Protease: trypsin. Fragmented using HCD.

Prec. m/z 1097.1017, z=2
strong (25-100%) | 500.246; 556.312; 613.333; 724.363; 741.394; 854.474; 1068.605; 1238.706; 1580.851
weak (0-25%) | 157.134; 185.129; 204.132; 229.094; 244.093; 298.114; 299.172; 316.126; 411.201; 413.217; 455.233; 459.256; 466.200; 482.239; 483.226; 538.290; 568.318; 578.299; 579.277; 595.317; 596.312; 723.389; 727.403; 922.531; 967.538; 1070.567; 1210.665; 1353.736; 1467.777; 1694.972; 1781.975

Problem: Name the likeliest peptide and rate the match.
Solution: AINNSILNDGITLIQGPPGTGK, 0.99

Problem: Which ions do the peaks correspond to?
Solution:
mz,ion
157.13,a2
185.13,b2
204.13,y2
229.09,NN internal
298.11,NNS-H2O internal
299.17,b3
316.13,NNS internal
413.22,b4
459.26,y5
482.24,b5-H2O
483.23,b5-NH3
500.25,b5
538.29,y6-H2O
556.31,y6
595.32,b6-H2O
596.31,b6-NH3
613.33,b6
723.39,y8-H2O
724.36,y8-NH3
741.39,y8
854.47,y9
967.54,y10
1068.61,y11
1238.71,y13
1353.74,y14
1467.78,y15
1580.85,b15

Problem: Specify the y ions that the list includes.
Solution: y2, y5, y6, y8, y9, y10, y11, y13, y14 and y15.

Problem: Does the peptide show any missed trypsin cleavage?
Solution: None.